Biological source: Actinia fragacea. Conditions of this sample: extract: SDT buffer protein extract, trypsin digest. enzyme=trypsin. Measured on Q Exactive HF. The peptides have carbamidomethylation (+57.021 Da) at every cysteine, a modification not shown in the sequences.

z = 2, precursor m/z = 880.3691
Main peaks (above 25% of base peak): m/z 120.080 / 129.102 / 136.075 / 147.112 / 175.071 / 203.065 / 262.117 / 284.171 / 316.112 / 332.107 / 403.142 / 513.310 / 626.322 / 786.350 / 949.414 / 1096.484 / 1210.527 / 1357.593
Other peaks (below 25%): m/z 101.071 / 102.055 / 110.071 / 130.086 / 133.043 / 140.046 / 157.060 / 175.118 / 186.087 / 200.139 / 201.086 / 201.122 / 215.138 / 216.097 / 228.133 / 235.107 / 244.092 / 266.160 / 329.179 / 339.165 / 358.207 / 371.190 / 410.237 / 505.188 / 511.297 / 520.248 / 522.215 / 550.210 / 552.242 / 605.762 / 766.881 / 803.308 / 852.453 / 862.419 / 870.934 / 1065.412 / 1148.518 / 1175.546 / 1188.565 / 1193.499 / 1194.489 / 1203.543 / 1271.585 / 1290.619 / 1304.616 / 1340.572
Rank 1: SDEAFNFYCDNLHK, secure
Theoretical neutral mass: 1758.7308 Da
Protein match: Uncharacterized protein LOC116304096 (LOC116304096, A0A6P8IR66)
Precursor neutral mass: 1758.724 Da
Peptide ends: one end was not made by the enzyme
Labelled peaks: 102.055 [imm E]; 110.071 [imm H]; 120.080 [imm F]; 129.102 [y1-H2O+]; 130.086 [y1-NH3+]; 133.043 [imm C(cam)]; 136.075 [imm Y]; 147.112 [y1+]; 175.071 [a2+]; 200.139 [int(NL-CO)]; 201.086 [int(EA)]; 203.065 [b2+]; 228.133 [int(NL)]; 262.117 [int(FN)]; 266.160 [y2-H2O+]; 284.171 [y2+]; 316.112 [int(DEA)]; 332.107 [b3+]; 403.142 [b4+]; 511.297 [y4+]; 522.215 [a5+]; 550.210 [b5+]; 605.762 [y9++]; 626.322 [y5+]; 786.350 [y6+]; 949.414 [y7+]; 1096.484 [y8+]; 1193.499 [y9-NH3+]; 1210.527 [y9+]; 1340.572 [y10-NH3+]; 1357.593 [y10+]